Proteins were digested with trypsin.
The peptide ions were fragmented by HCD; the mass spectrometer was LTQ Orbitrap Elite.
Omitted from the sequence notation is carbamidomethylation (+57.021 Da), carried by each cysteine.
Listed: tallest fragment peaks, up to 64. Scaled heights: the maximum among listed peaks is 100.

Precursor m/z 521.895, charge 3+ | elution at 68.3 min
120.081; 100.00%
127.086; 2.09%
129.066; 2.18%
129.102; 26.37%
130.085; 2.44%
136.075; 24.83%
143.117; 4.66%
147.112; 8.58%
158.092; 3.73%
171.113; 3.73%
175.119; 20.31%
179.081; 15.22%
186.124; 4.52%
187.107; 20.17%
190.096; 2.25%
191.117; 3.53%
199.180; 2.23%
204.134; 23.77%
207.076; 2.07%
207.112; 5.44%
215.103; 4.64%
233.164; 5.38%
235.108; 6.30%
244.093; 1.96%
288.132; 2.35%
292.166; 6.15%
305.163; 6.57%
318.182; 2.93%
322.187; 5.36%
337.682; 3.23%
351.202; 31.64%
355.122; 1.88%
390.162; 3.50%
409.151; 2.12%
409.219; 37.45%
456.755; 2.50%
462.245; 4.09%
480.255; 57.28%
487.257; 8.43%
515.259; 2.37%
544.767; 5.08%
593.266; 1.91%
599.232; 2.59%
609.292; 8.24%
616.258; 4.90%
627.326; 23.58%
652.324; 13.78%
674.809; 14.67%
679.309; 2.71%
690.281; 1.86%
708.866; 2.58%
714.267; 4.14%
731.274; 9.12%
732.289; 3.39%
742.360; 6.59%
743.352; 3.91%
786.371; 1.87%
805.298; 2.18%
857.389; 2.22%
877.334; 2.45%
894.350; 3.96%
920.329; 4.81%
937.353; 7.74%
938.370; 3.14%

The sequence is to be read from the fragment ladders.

With a charge of 3+, the precursor at m/z 521.895 amounts to 1562.663 Da as a neutral molecule.

The y ladder begins at 19.018 (water plus a proton) and is read from the C-terminus:
y1 175.119: +156.101 = R
y2 322.187: +147.068 = F
y3 409.219: +87.032 = S
y4 480.255: +71.036 = A
y5 627.326: +147.071 = F
y6 742.360: +115.034 = D
y7 857.389: +115.029 = D
Last y ion to whole peptide (MH+): 706.28 = residues left unassigned

b series (read from the N-terminus; start 1.007, a proton):
b1 207.076: +206.069 = Y with the terminal +43.01
b? 593.266: +386.190 = residues left unassigned
b? 937.353: +344.087 = residues left unassigned

Joining the ladders at b 593.266 and y 857.389: 114.02 = N

These steps get as far as [+43.0058]-Y[386.190]NDDFASFR, leaving the gaps open.

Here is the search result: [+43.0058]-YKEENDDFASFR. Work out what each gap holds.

KEE accounts for the 386.190 gap (calc. 386.180).
Its calculated mass is 1562.664 Da, and the precursor gives 1562.663.

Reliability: 0.85
Fragment assignments:
- F immonium, 120.081
- y4, 480.255
- y3, 409.219
- Y immonium, 136.075
- y5, 627.326
- y1, 175.119
- a1, 179.081
- b7, 937.353
- y6, 742.360
- y2-NH3, 305.163
- SF internal, 235.108
- SF-CO internal, 207.112
- y2, 322.187
- b7-NH3, 920.329
- y4-H2O, 462.245
- y1-NH3, 158.092
- y11++, 679.309
- b4-H2O++, 288.132
- y7, 857.389
- b6-NH3, 805.298
- b1, 207.076
- EN internal, 244.093
- b4, 593.266
- b5-NH3, 690.281